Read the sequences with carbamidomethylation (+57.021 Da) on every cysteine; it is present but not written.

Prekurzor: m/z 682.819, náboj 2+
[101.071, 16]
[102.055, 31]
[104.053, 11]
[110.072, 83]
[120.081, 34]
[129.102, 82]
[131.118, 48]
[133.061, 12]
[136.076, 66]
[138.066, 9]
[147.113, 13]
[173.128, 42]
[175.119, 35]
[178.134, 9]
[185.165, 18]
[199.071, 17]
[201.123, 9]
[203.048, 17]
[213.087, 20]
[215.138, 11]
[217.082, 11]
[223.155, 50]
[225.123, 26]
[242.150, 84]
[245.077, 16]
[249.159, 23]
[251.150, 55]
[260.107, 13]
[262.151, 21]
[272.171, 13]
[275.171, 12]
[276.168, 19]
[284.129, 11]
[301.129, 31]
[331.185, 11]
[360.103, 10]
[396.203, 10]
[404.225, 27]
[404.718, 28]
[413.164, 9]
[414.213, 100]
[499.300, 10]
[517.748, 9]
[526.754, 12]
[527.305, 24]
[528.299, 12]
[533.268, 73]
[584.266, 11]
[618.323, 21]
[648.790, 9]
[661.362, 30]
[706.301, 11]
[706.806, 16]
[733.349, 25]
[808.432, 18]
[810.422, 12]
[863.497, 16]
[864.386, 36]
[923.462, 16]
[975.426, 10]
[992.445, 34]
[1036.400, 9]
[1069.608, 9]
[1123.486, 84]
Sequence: LQMQMDNLESR, probability 99%
PTMs: none
Monoisotopic mass: 1363.6224 Da
Share of listed intensity explained: 26%
Neutral mass: 1363.623 Da
Annotated peaks: y1 175.119 | y2 262.151 | y5 618.323 | y6 733.349 | y7 864.386 | y8 992.445 | y9 1123.486 | b2 242.150 | y8-17 975.426 | b2-17 225.123 | imm(Q) 101.071 | imm(E) 102.055 | imm(M) 104.053

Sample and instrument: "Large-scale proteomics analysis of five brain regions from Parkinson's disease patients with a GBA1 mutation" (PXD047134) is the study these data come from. The sample analysed here came from Homo sapiens. Experimental condition: material: brain tissue; clinical group: idiopathic Parkinson's disease. Proteolysis: trypsin. For these measurements the instrument was Q Exactive HF and fragmentation was done by HCD.